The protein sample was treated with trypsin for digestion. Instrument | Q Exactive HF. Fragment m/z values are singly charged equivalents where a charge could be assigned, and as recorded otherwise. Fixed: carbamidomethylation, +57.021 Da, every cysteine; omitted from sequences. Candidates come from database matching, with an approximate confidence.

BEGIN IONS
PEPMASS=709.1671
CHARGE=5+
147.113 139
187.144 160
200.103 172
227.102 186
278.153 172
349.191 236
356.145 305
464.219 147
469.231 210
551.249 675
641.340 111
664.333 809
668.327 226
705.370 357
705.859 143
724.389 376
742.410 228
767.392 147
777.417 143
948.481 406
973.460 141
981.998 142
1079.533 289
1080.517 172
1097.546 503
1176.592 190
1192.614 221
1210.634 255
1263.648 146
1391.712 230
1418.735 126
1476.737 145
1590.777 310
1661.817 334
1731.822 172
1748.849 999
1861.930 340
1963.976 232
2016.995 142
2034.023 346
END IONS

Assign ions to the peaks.
147.113 -> y1, 200.103 -> int(AQ), 227.102 -> int(PE), 278.153 -> y2, 349.191 -> y3, 356.145 -> int(PEE), 464.219 -> y4, 469.231 -> int(PEEI), 551.249 -> y5, 641.340 -> b12^2, 664.333 -> y6, 668.327 -> int(PEEIAQ), 705.370 -> b13^2, 742.410 -> b7, 777.417 -> y7, 948.481 -> y9, 981.998 -> y19^2, 1079.533 -> b10-18, 1080.517 -> b10-17, 1097.546 -> b10, 1176.592 -> y11, 1192.614 -> b11-18, 1210.634 -> b11, 1263.648 -> b12-18, 1391.712 -> b13-18, 1476.737 -> y14, 1590.777 -> y15, 1661.817 -> y16, 1731.822 -> y17-17, 1748.849 -> y17, 1861.930 -> y18, 2016.995 -> y20-17, 2034.023 -> y20

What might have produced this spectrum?
  QSKPVTTPEEIAQVATISANGDKDIGNIISDAMK 0.99

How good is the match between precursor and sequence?
A theoretical m/z of 709.1669 puts the error at +0.3 ppm.

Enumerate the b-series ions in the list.
b7, b10, b11, b12 and b13.

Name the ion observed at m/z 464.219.
mz=464.219; ion=y4; description=the last 4 residues (DAMK), charge 1+

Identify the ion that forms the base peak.
Ion y17 is the peak at m/z 1748.849: the last 17 residues (SANGDKDIGNIISDAMK), charge 1+.